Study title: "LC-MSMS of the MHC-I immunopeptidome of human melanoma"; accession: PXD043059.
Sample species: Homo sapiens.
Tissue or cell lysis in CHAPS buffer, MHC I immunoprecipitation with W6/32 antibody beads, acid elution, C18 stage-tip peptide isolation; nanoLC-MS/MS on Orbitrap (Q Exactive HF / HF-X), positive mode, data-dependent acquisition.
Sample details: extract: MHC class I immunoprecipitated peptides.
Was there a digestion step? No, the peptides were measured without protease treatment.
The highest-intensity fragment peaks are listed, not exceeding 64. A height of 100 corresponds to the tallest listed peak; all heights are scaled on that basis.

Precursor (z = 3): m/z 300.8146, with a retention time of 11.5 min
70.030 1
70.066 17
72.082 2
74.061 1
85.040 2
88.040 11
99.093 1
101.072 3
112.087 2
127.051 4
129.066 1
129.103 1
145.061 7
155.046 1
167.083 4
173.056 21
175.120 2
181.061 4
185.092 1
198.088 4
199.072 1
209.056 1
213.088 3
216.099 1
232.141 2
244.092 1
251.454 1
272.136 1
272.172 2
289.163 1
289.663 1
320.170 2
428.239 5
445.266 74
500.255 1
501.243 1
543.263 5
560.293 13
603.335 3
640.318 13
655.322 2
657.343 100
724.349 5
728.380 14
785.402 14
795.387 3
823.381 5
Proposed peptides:
- DGAPDGRGR	secure, 99%
Elemental formula: C34H57N15O14
Calculated monoisotopic mass: 899.4209 Da
Precursor mass error: +1.1 ppm
Cleavages seen: 7 of 8
From protein: SWI/SNF-related matrix-associated actin-dependent regulator of chromatin subfamily A member 5 (SMARCA5, O60264)
Fragment ions: 657.343 is y6; 445.266 is y4; 173.056 is b2; 70.066 is immonium P; 728.380 is y7; 785.402 is y8; 640.318 is y6-NH3; 560.293 is y5; 88.040 is a1; 145.061 is a2; 543.263 is y5-NH3; 428.239 is y4-NH3; 101.072 is internal GA-CO; 213.088 is internal PD; 112.087 is immonium R-NH3; 175.120 is y1; 320.170 is y6-H2O 2+; 232.141 is y2; 272.136 is y5-NH3 2+; 216.099 is a3; 129.066 is internal GA; 185.092 is internal PD-CO; 244.092 is b3; 155.046 is b2-H2O